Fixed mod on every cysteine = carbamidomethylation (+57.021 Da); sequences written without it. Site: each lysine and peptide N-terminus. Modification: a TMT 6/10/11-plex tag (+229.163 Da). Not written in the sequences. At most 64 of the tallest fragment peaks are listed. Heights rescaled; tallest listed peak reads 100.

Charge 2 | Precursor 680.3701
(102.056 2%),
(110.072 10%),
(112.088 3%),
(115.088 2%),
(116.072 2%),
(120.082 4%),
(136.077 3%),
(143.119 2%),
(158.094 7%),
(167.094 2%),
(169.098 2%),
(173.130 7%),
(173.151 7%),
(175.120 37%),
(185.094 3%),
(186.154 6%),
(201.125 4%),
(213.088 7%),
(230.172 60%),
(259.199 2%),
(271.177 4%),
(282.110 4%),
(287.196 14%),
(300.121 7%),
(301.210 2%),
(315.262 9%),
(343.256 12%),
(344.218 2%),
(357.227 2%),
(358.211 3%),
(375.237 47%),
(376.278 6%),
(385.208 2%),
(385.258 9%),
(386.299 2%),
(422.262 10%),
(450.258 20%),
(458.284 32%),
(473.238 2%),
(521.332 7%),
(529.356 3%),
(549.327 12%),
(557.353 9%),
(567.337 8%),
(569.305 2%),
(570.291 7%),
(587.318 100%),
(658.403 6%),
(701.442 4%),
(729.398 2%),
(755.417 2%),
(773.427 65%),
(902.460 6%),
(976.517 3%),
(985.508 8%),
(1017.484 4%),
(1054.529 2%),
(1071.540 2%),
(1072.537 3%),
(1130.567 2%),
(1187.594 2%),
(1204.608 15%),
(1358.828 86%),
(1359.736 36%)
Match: LDVTDPDSIR (confidence 99%)
Chemical formula: C55[13C]4H99N14[15N]O21
Calculated mass: 1358.7244 Da
Precursor mass error: +0.9 ppm
Matched intensity: 66%
Cleavages seen: 8 of 9
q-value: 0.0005
Protein: SDR family oxidoreductase (H16_A1325, Q0KC06)
Position in protein: 65-74
Precursor neutral mass: 1358.726 Da
Identified fragments:
112.088,imm(R-NH3)
158.094,y(1)-NH3
173.130,internal VT-CO
175.120,y(1)
185.094,internal DP-CO
201.125,internal VT
213.088,internal DP
230.172,cleaved tag
271.177,y(2)-NH3
282.110,internal PDS-H2O
300.121,internal PDS
315.262,a(1)
343.256,b(1)
357.227,y(3)-H2O
358.211,y(3)-NH3
375.237,y(3)
458.284,b(2)
473.238,y(4)-NH3
529.356,a(3)
557.353,b(3)
569.305,y(5)-H2O
570.291,y(5)-NH3
587.318,y(5)
658.403,b(4)
755.417,b(5)-H2O
773.427,b(5)
902.460,y(8)
985.508,b(7)
1017.484,y(9)
1054.529,b(8)-H2O
1072.537,b(8)
1359.736,parent

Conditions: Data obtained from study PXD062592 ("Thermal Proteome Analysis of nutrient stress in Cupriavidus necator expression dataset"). Derived from Cupriavidus necator H16. Experimental condition: strain: H16; material: cells. Enzyme: trypsin. For these measurements the instrument was Q Exactive. Fragments with a clear isotope pattern were recalculated as singly charged ions.